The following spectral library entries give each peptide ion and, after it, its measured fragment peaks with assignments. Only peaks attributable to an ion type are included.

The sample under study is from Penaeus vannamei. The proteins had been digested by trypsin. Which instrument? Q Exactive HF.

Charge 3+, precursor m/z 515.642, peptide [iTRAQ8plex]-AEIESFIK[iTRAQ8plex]
102.055	16	imm(E)
199.070	7	int ES-H2O
207.113	11	int SF-CO
217.081	2	int ES
235.107	5	int SF
243.133	3	int EI
282.702	7	y2++
305.210	8	tag ion
376.246	25	b1
451.315	100	y1
477.295	7	a2
505.289	79	b2
564.399	43	y2
590.381	6	a3
600.360	2	b3-H2O
618.373	36	b3
711.468	7	y3
719.421	2	a4
747.415	26	b4
798.503	8	y4
806.453	3	a5
816.438	35	b5-H2O
834.449	19	b5
963.500	7	b6-H2O
981.511	6	b6
Confidence: almost certain

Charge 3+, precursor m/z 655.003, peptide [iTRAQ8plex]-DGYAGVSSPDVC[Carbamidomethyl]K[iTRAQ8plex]
129.103	11	int GV-CO
133.043	12	imm(C(cam))
136.076	27	imm(Y)
157.097	12	int GV
185.092	13	int SP
187.107	8	int VS
213.087	56	int PD
300.119	8	int SPD
306.175	13	y2++
312.154	16	int PDV
420.233	32	b1
451.312	55	y1
461.748	47	y5++
477.255	19	b2
611.342	63	y2
640.317	40	b3
683.361	5	a4
710.412	29	y3
711.351	39	b4
768.376	100	b5
825.437	15	y4
839.452	10	a6
867.447	29	b6
922.490	37	y5
936.466	18	b7-H2O
954.479	14	b7
1009.513	7	y6
1023.497	12	b8-H2O
1041.504	9	b8
1096.560	7	y7
Confidence: almost certain

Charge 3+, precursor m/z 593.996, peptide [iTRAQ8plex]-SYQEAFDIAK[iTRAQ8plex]
101.071	6	imm(Q)
102.055	15	imm(E)
136.075	25	imm(Y)
191.118	5	int AF-CO
201.123	18	int DI-CO
219.112	6	int AF
229.118	10	int DI
258.109	10	int QE
263.102	17	int FD
334.138	7	int AFD
392.242	29	b1
451.314	93	y1
463.182	6	int EAFD
522.352	100	y2
537.294	9	b2-H2O
555.304	27	b2
635.436	20	y3
683.361	39	b3
750.464	21	y4
784.407	8	a4
812.404	48	b4
883.441	42	b5
897.531	12	y5
1145.539	43	b7
Confidence: almost certain

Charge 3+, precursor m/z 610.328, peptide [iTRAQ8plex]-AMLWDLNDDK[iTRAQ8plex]
104.054	6	imm(M)
159.091	96	imm(W)
201.123	23	int DL-CO
229.119	6	int DL
230.076	9	int ND
300.170	7	int LW
302.114	21	int WD
305.209	25	tag ion
376.247	73	b1
415.198	9	int LWD
451.315	74	y1
479.293	15	a2
507.288	100	b2
566.343	39	y2
592.383	15	a3
620.372	88	b3
681.370	32	y3
778.384	15	y4-NH3
795.412	28	y4
806.448	8	b4
921.480	71	b5
Confidence: almost certain

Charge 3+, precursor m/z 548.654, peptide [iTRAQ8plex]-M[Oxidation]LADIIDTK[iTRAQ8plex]
300.155	10	int LAD
451.314	100	y1
452.245	44	b1
552.363	43	y2
565.330	22	b2
636.371	13	b3
649.370	19	y3-H2O
667.391	56	y3
687.395	34	b4-CH4SO
751.394	95	b4
780.479	13	y4
864.480	34	b5
Confidence: almost certain